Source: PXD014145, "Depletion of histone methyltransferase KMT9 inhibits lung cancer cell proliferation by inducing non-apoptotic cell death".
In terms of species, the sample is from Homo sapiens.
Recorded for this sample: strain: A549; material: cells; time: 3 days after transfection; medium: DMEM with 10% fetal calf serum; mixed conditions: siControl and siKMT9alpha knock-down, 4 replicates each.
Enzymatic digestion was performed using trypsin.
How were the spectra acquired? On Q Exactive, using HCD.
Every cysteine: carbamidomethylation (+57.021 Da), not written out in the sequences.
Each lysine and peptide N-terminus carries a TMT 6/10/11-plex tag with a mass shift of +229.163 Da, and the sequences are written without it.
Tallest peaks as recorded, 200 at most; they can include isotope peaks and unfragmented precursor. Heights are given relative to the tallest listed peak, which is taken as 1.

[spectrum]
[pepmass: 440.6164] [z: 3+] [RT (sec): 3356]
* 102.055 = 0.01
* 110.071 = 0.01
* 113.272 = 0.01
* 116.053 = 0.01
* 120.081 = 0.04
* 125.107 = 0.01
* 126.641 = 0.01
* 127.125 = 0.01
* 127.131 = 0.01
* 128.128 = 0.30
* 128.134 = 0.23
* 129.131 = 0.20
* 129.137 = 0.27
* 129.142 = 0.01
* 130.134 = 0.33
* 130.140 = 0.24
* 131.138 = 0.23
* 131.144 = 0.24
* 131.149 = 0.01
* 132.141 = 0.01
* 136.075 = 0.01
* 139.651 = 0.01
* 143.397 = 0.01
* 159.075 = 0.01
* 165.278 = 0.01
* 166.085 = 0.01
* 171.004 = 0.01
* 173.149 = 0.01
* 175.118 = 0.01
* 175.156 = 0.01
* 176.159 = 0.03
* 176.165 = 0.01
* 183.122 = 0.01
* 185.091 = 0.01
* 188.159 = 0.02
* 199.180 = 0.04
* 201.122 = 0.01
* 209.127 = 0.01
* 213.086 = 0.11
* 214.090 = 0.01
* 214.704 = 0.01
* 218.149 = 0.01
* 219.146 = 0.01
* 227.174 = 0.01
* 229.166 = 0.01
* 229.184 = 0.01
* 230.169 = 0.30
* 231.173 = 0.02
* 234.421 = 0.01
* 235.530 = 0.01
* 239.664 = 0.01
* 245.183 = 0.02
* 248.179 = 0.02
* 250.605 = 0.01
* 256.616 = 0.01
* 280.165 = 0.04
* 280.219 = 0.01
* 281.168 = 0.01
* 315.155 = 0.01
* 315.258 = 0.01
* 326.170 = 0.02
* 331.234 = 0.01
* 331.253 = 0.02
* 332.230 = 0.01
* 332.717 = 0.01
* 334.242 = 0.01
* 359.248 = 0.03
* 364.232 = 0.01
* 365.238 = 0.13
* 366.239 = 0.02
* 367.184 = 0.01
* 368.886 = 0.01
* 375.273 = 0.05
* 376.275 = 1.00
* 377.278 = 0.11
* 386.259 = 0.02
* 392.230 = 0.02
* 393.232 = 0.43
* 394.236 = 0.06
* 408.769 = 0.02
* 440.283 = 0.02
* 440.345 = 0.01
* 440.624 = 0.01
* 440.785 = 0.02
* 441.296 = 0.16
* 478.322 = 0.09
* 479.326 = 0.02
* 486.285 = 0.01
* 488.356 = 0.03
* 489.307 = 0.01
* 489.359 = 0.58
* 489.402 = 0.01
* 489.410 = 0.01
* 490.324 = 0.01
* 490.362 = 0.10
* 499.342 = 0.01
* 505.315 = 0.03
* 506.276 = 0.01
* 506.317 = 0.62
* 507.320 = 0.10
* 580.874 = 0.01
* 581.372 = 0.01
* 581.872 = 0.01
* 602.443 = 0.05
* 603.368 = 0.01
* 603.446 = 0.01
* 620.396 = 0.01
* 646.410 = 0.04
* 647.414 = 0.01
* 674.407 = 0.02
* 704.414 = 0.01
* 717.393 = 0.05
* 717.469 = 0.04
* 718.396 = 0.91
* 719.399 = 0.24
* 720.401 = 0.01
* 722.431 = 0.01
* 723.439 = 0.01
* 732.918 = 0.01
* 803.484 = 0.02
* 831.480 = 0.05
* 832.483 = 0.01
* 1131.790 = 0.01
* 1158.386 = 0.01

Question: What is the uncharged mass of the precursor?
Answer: 1318.827 Da, which is the difference m/z − 1.00728 multiplied by 3.

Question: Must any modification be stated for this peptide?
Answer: None.

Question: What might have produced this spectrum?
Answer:
* YLPDIIK [0.99]

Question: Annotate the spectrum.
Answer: tag reporter = 127.125, tag reporter = 127.131, tag reporter = 128.128, tag reporter = 128.134, tag reporter = 129.131, tag reporter = 129.137, tag reporter = 129.142, tag reporter = 130.134, tag reporter = 130.140, tag reporter = 131.138, tag reporter = 131.144, tag reporter = 131.149, tag reporter M+1 = 132.141, Imm-Y = 136.075, internal PD-CO = 185.091, internal II-CO = 199.180, internal PD = 213.086, internal PD M+1 = 214.090, internal II = 227.174, whole tag = 230.169, whole tag M+1 = 231.173, y2^2+ = 245.183, internal LPD = 326.170, y1-NH3 = 359.248, a1 = 365.238, a1 M+1 = 366.239, y1 = 376.275, y1 M+1 = 377.278, b1 = 393.232, b1 M+1 = 394.236, a2 = 478.322, a2 M+1 = 479.326, y2 = 489.359, b2 = 506.317, b2 M+1 = 507.320, y3 = 602.443, b3 = 603.368, y3 M+1 = 603.446, y4 = 717.469, b4 = 718.396, b4 M+1 = 719.399, b4 M+2 = 720.401, a5 = 803.484, b5 = 831.480, b5 M+1 = 832.483

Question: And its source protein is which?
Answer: Protein phosphatase 1G (PPM1G, O15355), residues 74 to 80.